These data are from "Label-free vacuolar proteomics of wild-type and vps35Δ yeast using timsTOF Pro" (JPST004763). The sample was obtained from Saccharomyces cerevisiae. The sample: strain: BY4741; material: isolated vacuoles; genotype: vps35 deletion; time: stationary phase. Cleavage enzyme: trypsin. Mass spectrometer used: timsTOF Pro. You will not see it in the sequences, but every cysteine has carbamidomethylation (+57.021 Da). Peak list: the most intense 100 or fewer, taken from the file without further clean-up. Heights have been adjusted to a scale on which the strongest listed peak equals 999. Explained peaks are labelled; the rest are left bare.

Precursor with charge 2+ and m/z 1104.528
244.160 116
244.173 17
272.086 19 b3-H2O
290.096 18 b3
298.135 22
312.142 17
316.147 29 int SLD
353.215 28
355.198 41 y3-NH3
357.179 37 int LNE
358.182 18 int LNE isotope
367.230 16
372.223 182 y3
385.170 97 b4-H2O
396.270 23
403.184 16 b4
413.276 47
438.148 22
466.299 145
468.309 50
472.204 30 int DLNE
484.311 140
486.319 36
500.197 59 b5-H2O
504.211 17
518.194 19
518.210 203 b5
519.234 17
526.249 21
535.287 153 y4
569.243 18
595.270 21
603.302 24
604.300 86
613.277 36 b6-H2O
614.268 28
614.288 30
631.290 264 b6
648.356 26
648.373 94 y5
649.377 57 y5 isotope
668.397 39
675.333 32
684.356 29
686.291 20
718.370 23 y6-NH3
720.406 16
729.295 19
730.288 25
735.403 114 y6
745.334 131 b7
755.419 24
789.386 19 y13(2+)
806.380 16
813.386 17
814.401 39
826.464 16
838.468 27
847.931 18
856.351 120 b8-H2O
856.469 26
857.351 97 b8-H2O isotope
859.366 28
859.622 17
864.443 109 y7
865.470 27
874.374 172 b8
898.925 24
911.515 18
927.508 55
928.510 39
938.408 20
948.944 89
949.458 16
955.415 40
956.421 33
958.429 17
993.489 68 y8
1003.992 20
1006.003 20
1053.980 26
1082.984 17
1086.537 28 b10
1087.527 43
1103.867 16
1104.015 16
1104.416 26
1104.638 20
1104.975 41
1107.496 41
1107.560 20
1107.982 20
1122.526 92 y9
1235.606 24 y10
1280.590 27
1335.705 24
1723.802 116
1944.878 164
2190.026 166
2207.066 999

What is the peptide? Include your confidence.
DSSLDLNEVIEEESIYQPK, near certain, 99%

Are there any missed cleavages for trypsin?
No site was missed.

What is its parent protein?
Vacuolar amino acid transporter 6 (AVT6, P40074), residues 331 to 349.

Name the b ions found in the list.
b3, b4, b5, b6, b7, b8 and b10.

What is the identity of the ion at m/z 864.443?
The ion observed at m/z 864.443 is y7. It represents the last 7 residues (ESIYQPK), charge 1+.